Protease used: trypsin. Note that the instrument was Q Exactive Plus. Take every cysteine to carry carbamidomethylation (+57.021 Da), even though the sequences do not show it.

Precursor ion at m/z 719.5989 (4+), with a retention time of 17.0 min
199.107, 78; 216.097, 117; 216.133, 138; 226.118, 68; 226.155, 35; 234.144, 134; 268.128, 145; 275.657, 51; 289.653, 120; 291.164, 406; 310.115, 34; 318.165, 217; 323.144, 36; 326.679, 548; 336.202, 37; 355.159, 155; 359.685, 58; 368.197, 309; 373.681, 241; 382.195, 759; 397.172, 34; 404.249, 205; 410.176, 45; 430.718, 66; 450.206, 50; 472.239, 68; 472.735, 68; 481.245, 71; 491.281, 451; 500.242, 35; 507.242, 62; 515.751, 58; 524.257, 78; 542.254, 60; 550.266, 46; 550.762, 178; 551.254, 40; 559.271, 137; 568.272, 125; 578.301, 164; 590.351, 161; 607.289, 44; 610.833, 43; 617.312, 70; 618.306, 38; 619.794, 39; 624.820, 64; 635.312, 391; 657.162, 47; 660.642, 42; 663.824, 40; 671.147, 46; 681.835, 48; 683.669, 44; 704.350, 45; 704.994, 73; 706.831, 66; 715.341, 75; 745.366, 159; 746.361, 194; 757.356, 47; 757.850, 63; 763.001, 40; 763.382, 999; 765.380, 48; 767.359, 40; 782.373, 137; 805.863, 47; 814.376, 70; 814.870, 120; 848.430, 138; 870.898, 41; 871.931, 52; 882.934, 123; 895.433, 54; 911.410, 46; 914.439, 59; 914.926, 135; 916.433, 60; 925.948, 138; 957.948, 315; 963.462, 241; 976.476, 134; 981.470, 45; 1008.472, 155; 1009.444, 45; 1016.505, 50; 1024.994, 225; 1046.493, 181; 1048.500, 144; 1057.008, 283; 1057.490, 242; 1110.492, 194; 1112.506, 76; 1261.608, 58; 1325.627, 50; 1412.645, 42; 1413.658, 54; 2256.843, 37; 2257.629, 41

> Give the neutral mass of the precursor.
Neutral mass = 4 × (m/z − 1.00728) = 2874.366 Da.

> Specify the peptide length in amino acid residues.
27 residues.

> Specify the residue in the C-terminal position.
Lysine, symbol K.

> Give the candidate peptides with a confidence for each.
KPQSHGQPTSSINTSSKM[+15.9949]DEEVSLGSK
Assignment confidence: 0.99
Other candidates: none close

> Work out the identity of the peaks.
| m/z | ion |
|---|---|
| 763.382 | b7 |
| 382.195 | b7^2 |
| 491.281 | y5 |
| 291.164 | y3 |
| 957.948 | y18^2 |
| 1057.008 | y20^2 |
| 963.462 | y9 |
| 373.681 | b7-17^2 |
| 1024.994 | y20-64^2 |
| 318.165 | b6^2 |
| 404.249 | y4 |
| 746.361 | b7-17 |
| 1110.492 | y10 |
| 1046.493 | y10-64 |
| 578.301 | b5 |
| 590.351 | y6 |
| 745.366 | b7-18 |
| 1008.472 | y19^2 |
| 1048.500 | b10 |
| 216.133 | y2-18 |
| 925.948 | y18-64^2 |
| 848.430 | y8 |
| 782.373 | y15-64^2 |
| 559.271 | b11-18^2 |
| 976.476 | y19-64^2 |
| 234.144 | y2 |
| 568.272 | b11^2 |
| 289.653 | b5^2 |
| 216.097 | int QS |
| 199.107 | int PT |
| 1112.506 | y21-17^2 |
| 715.341 | parent-17^4 |
| 704.994 | y20^3 |
| 481.245 | b9^2 |
| 617.312 | b6-18 |
| 814.376 | y15^2 |
| 472.239 | b9-18^2 |
| 472.735 | b9-17^2 |
| 226.118 | int PQ |
| 706.831 | y13^2 |
| 430.718 | b8^2 |
| 624.820 | b12^2 |
| 916.433 | y26^3 |
| 914.439 | y17^2 |
| 1261.608 | y24^2 |
| 515.751 | b10-18^2 |
| 1413.658 | y13 13C |
| 1325.627 | y12 |
| 450.206 | int PQSH |
| 681.835 | b13^2 |
| 757.356 | y14^2 |
| 805.863 | y15-17^2 |
| 410.176 | int QSHG |
| 1412.645 | y13 |
| 767.359 | b15-17^2 |
| 619.794 | y11^2 |
| 618.306 | b6-17 |
| 336.202 | b3-18 |
| 323.144 | int HGQ |
| 226.155 | b2 |

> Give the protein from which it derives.
Uncharacterized protein (PTTT1_LOCUS30580, A0A8J9X5B4), residues 188 to 214.